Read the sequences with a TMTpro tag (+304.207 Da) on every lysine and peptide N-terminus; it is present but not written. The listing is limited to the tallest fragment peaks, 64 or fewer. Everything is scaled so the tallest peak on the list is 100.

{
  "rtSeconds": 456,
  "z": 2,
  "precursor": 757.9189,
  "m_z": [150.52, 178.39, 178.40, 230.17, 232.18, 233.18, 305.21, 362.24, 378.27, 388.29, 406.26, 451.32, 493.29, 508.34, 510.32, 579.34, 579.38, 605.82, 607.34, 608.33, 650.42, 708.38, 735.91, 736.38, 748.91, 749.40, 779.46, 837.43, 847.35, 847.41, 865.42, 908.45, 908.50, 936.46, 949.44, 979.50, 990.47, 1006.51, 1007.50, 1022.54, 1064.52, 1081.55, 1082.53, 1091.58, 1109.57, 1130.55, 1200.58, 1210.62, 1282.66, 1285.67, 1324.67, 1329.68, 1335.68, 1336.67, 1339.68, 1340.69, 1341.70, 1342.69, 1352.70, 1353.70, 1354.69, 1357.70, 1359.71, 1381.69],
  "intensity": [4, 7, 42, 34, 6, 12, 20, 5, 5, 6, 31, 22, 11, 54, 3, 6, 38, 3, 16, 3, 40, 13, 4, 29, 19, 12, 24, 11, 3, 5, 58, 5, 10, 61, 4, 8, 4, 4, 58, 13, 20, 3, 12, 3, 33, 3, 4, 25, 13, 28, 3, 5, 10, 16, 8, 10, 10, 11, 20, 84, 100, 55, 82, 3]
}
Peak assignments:
  936.46 b6
  1007.50 b7
  865.42 b5
  508.34 y2
  650.42 y4
  579.38 y3
  1109.57 y8
  406.26 b1
  736.38 b4
  779.46 y5
  451.32 y1
  305.21 cleaved tag
  1064.52 b8
  748.91 precursor-H2O^2+
  607.34 b3
  1022.54 y7
  708.38 a4
  749.40 precursor-NH3^2+
  837.43 a5
  493.29 b2
  908.50 y6
  979.50 a7
  579.34 a3
  847.41 b5-H2O
  378.27 a1
  990.47 b7-NH3
Proposed peptide: TSNEEAAGK, probability 99%
Formula: C51[13C]14H109N13[15N]4O23
Bond coverage: 8 of 8
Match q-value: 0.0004
Protein match: Polyadenylate-binding protein, cytoplasmic and nuclear (PAB1, P04147)
Precursor neutral mass: 1513.823 Da
Order not fixed by the main ion series: none

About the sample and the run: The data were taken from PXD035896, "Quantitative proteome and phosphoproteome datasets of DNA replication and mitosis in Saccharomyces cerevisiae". The analysed material came from Saccharomyces cerevisiae. Sample conditions: strain: W303; material: cells; genotype: wild type; medium: YEPD (yeast extract, peptone, glucose); method: TMT isobaric labelling. The enzyme used for digestion was trypsin. Fragmentation was done with HCD.